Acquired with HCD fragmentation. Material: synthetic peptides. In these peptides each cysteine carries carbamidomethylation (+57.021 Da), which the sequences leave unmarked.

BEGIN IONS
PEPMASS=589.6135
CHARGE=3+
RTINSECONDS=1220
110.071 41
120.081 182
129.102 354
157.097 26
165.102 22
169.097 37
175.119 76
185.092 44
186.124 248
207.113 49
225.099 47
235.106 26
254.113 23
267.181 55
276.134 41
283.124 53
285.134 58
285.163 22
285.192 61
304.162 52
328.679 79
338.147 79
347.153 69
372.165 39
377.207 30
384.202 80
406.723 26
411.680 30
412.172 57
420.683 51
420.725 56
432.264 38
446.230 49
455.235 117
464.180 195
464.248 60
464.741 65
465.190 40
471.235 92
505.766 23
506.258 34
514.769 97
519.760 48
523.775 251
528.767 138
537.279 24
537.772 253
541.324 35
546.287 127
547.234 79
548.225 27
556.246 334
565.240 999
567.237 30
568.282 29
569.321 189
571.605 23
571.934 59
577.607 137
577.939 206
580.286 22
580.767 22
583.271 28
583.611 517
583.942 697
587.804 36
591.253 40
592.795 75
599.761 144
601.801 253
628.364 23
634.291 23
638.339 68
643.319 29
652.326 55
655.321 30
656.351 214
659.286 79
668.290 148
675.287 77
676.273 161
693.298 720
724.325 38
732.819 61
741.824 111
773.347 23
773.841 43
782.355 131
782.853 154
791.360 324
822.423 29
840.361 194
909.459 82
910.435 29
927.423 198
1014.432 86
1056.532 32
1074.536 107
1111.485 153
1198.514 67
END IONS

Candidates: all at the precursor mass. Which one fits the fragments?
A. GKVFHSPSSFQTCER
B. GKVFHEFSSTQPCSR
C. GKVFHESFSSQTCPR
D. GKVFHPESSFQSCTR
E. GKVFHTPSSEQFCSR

Option A: GKVFHSPSSFQTCER.

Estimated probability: 99%
Fragment matches: {"110.071": "imm(H)", "120.081": "imm(F)", "157.097": "internal-SP-CO", "169.097": "b2-NH3", "175.119": "y1", "185.092": "internal-SP", "186.124": "b2", "207.113": "internal-SF-CO", "225.099": "internal-HS", "235.106": "internal-SF", "267.181": "b3-H2O", "276.134": "internal-FQ", "283.124": "y4(2+)", "285.134": "internal-FH", "285.163": "b5(2+)", "285.192": "b3", "304.162": "y2", "328.679": "b6(2+)", "338.147": "y5-H2O(2+)", "347.153": "y5(2+)", "372.165": "internal-FHS", "377.207": "b7(2+)", "384.202": "internal-VFH", "411.680": "y6-H2O(2+)", "412.172": "y6-NH3(2+)", "420.683": "y6(2+)", "420.725": "b8(2+)", "432.264": "b4", "455.235": "b9-H2O(2+)", "471.235": "internal-VFHS", "528.767": "b10-H2O(2+)", "537.772": "b10(2+)", "541.324": "a5", "547.234": "y4-H2O", "556.246": "y9(2+)", "565.240": "y4", "569.321": "b5", "583.611": "precursor-H2O(3+)", "583.942": "precursor-NH3(3+)", "591.253": "y10-NH3(2+)", "592.795": "b11-H2O(2+)", "599.761": "y10(2+)", "601.801": "b11(2+)", "638.339": "b6-H2O", "643.319": "b12-H2O(2+)", "652.326": "b12(2+)", "656.351": "b6", "659.286": "y11-H2O(2+)", "668.290": "y11(2+)", "675.287": "y5-H2O", "676.273": "y5-NH3", "693.298": "y5", "732.819": "y12-H2O(2+)", "741.824": "y12(2+)", "782.355": "y13-H2O(2+)", "782.853": "y13-NH3(2+)", "791.360": "y13(2+)", "822.423": "b8-H2O", "840.361": "y6", "909.459": "b9-H2O", "910.435": "b9-NH3", "1014.432": "y8", "1056.532": "b10-H2O", "1074.536": "b10", "1111.485": "y9", "1198.514": "y10"}